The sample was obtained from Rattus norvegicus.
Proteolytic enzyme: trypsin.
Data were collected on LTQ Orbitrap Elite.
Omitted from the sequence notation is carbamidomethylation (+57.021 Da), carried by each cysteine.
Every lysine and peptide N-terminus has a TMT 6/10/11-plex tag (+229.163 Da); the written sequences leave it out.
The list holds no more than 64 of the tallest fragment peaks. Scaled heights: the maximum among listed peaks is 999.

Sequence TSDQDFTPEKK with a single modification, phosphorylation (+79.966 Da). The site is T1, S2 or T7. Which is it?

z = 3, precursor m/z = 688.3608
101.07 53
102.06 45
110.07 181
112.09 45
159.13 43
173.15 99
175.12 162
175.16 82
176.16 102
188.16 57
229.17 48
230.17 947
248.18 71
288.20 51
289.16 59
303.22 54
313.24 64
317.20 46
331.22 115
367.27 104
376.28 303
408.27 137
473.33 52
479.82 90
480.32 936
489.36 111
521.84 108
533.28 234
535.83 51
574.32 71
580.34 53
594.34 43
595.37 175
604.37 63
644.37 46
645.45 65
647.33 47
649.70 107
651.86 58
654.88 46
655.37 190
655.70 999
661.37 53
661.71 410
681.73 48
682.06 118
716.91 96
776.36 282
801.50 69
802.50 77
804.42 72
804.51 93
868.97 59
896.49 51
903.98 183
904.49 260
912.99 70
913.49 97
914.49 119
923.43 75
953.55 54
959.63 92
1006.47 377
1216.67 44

The modification resides on T7; written in full, TSDQDFT[+79.9663]PEKK. Localization to T7 is in line with b3 at 533.28, b5 at 776.36 and b6 at 923.43; localization to S2 is not. b1 at 331.22, b3 at 533.28 and b5 at 776.36: consistent with T7, not with T1.

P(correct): 0.99
What each peak is: 376.28 = y1, 367.27 = y2^2+, 959.63 = y4, 480.32 = y4^2+, 331.22 = b1, 533.28 = b3, 776.36 = b5, 923.43 = b6, 521.84 = y5-H3PO4^2+, 595.37 = y6-H3PO4^2+, 716.91 = y8-H3PO4^2+, 1006.47 = b7-H3PO4, 303.22 = a1, 655.70 = parent-H3PO4^3+, 101.07 = imm(Q), 102.06 = imm(E), 230.17 = tag ion